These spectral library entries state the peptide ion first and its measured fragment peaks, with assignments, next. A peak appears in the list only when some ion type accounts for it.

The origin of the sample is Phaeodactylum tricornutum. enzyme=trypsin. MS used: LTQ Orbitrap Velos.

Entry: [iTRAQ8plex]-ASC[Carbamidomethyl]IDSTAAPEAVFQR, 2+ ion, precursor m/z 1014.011
(101.071, 0.04) = imm(Q) / (112.087, 0.10) = imm(R-NH3)
(158.092, 0.08) = y1-NH3 / (169.097, 0.04) = internal-AP
(175.119, 0.70) = y1 / (199.107, 0.04) = internal-PE-CO
(227.102, 0.21) = internal-PE / (244.129, 0.05) = internal-TAA
(248.070, 0.07) = internal-SC[Carbamidomethyl] / (276.134, 0.11) = internal-FQ
(286.150, 0.14) = y2-NH3 / (298.140, 0.49) = internal-APE
(303.176, 0.11) = y2 / (348.251, 0.13) = a1
(376.247, 0.94) = b1 / (389.150, 0.04) = internal-C[Carbamidomethyl]ID
(397.208, 0.28) = internal-PEAV / (433.220, 0.18) = y3-NH3
(435.285, 0.09) = a2 / (445.270, 0.11) = b2-H2O
(450.245, 0.17) = y3 / (463.279, 0.26) = b2
(476.181, 0.04) = internal-SC[Carbamidomethyl]ID / (544.276, 0.09) = internal-PEAVF
(549.314, 0.10) = y4 / (595.312, 0.17) = a3
(605.297, 0.08) = b3-H2O / (620.351, 0.48) = y5
(623.308, 0.31) = b3 / (736.393, 0.11) = b4
(829.419, 0.22) = y7-NH3 / (846.445, 0.52) = y7
(851.421, 0.31) = b5 / (917.483, 0.26) = y8
(920.440, 0.05) = b6-H2O / (938.448, 0.10) = b6
(988.517, 0.25) = y9 / (1021.496, 0.10) = b7-H2O
(1039.503, 0.10) = b7 / (1089.567, 0.15) = y10
(1092.518, 0.07) = b8-H2O / (1110.535, 0.16) = b8
(1159.568, 0.05) = y11-NH3 / (1176.600, 1.00) = y11
(1181.575, 0.20) = b9 / (1274.600, 0.06) = y12-NH3
(1291.626, 0.39) = y12 / (1404.713, 0.13) = y13
(1564.744, 0.16) = y14 / (1651.771, 0.30) = y15
Estimated confidence: 99%

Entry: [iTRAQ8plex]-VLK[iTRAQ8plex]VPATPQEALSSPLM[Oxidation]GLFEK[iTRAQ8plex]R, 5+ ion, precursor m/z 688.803
(102.055, 0.03) = imm(E) / (226.119, 0.12) = internal-PQ
(270.146, 0.07) = internal-PAT / (305.209, 0.07) = cleaved tag
(355.161, 0.21) = internal-PQE / (404.278, 0.08) = b1
(426.199, 0.07) = internal-PQEA / (470.942, 0.12) = y9 3+
(475.333, 0.18) = b3 2+ / (499.949, 0.04) = y10 3+
(524.867, 0.72) = b4 2+ / (527.320, 0.03) = y6 2+
(539.281, 0.03) = internal-PQEAL / (600.834, 0.04) = y7 2+
(608.912, 0.19) = b6 2+ / (624.299, 0.08) = internal-PATPQE
(650.430, 0.16) = b7-H2O 2+ / (659.436, 1.00) = b7 2+
(673.909, 0.04) = y9-CH4SO 2+ / (674.409, 0.07) = y9-CH4SO 2+ 13C
(705.906, 0.48) = y9 2+ / (708.388, 0.10) = y16 3+
(708.719, 0.23) = y16 3+ 13C / (717.421, 0.04) = y10-CH4SO 2+
(717.925, 0.06) = y10-CH4SO 2+ 13C / (749.423, 0.21) = y10 2+
(749.919, 0.22) = y10 2+ 13C / (760.942, 0.11) = y11-CH4SO 2+
(771.993, 0.13) = b9 2+ / (783.938, 0.06) = y11-H2O 2+
(792.938, 0.73) = y11 2+ / (817.478, 0.07) = y12-CH4SO 2+
(836.515, 0.23) = b10 2+ / (840.475, 0.03) = y12-H2O 2+
(840.959, 0.03) = y12-NH3 2+ / (849.479, 0.24) = y12 2+
(863.519, 0.05) = b11-NH3 2+ / (872.031, 0.36) = b11 2+
(876.494, 0.03) = y13-NH3 2+ / (884.997, 0.18) = y13 2+
(941.011, 0.04) = y14-NH3 2+ / (949.521, 0.12) = y14 2+
(950.018, 0.18) = y14 2+ 13C / (1048.720, 0.03) = b4
Estimated confidence: 99%

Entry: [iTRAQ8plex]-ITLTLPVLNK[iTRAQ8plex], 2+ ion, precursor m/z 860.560
(305.209, 0.53) = cleaved tag / (310.211, 0.16) = internal-LPV
(390.299, 0.21) = a1 / (411.258, 0.12) = internal-TLPV
(418.293, 1.00) = b1 / (424.254, 0.08) = internal-PVLN
(451.315, 0.44) = y1 / (501.331, 0.28) = b2-H2O
(519.341, 0.40) = b2 / (548.328, 0.04) = y2-NH3
(565.360, 0.37) = y2 / (604.430, 0.10) = a3
(614.411, 0.12) = b3-H2O / (632.423, 0.29) = b3
(678.444, 0.25) = y3 / (715.461, 0.54) = b4-H2O
(733.471, 0.48) = b4 / (818.559, 0.06) = a5
(828.542, 0.23) = b5-H2O / (846.554, 0.29) = b5
(874.563, 0.62) = y5 / (943.620, 0.04) = b6
(987.651, 0.10) = y6 / (1042.680, 0.07) = b7
(1302.831, 0.06) = y9
Estimated confidence: 99%

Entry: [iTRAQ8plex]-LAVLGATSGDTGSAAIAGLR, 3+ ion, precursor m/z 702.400
(143.082, 0.03) = internal-AA / (145.061, 0.03) = internal-SG
(155.082, 0.02) = internal-AT-H2O / (159.076, 0.03) = internal-TG
(161.091, 0.04) = internal-TS-CO / (171.077, 0.07) = internal-TS-H2O
(171.113, 0.05) = internal-AV / (173.092, 0.03) = internal-AT
(175.119, 0.14) = y1 / (189.087, 0.07) = internal-TS
(212.103, 0.07) = internal-GAT-H2O / (217.082, 0.06) = internal-DT
(228.098, 0.07) = internal-TSG-H2O / (230.113, 0.05) = internal-GAT
(242.149, 0.03) = internal-LGA / (246.109, 0.03) = internal-TSG
(260.087, 0.07) = internal-SGD / (274.101, 0.04) = internal-GDT
(305.210, 0.05) = cleaved tag / (345.224, 0.17) = y3
(361.135, 0.10) = internal-TSGD / (390.302, 0.02) = a1
(399.235, 0.06) = y4-NH3 / (416.261, 0.34) = y4
(418.293, 0.25) = b1 / (449.760, 0.03) = y10-H2O 2+
(461.335, 0.03) = a2 / (489.330, 0.59) = b2
(529.346, 0.22) = y5 / (560.402, 0.08) = a3
(588.399, 1.00) = b3 / (600.383, 0.36) = y6
(671.420, 0.28) = y7 / (801.554, 0.06) = a6
(815.473, 0.66) = y9 / (829.542, 0.46) = b6
(898.507, 0.03) = y10-H2O / (912.576, 0.06) = b7-H2O
(916.521, 0.39) = y10 / (930.590, 0.17) = b7
(999.608, 0.02) = b8-H2O / (1013.540, 0.03) = y11-H2O
(1031.546, 0.22) = y11 / (1070.558, 0.08) = y12-H2O
(1074.643, 0.03) = b9 / (1088.570, 0.42) = y12
(1157.591, 0.07) = y13-H2O / (1175.599, 0.30) = y13
(1189.668, 0.08) = b10 / (1258.619, 0.02) = y14-H2O
(1276.644, 0.12) = y14 / (1386.686, 0.02) = y16-H2O
(1404.698, 0.04) = y16
Estimated confidence: 99%